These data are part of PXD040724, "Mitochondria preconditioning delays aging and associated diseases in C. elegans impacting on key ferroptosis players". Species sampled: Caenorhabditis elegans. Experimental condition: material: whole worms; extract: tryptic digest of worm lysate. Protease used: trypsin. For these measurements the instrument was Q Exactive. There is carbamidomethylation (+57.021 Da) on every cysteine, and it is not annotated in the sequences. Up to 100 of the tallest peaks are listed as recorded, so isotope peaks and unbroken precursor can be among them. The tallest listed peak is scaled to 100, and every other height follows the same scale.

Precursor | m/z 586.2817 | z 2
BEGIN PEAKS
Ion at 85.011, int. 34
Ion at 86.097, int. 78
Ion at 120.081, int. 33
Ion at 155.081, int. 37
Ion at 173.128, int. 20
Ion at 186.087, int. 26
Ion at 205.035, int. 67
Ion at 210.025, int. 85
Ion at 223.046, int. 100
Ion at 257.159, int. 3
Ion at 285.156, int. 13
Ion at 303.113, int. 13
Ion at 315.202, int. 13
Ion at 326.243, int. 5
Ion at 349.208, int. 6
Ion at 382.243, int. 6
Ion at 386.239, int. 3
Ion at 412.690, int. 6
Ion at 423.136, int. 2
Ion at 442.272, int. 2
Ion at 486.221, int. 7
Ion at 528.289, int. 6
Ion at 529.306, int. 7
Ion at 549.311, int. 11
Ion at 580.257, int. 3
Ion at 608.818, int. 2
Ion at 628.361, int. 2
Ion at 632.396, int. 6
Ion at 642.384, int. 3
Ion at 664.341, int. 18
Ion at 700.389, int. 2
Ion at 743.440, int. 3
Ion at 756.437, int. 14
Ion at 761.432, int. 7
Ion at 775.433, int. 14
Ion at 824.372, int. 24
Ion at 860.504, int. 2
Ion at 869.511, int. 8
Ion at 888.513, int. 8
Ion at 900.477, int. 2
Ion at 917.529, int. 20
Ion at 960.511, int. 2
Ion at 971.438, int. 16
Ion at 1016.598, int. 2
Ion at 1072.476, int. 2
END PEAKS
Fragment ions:
549.311	y4
664.341	y5
824.372	y6
412.690	y6^2
971.438	y7
486.221	y7^2
1072.476	y8
257.159	y2-17
173.128	a2
120.081	imm(F)
Sequences that fit:
1. VTFCDFQVR | 0.99
Mods: only the fixed ones; Formula: C52H78N14O15S; Backbone bonds with an ion: 5 of 8; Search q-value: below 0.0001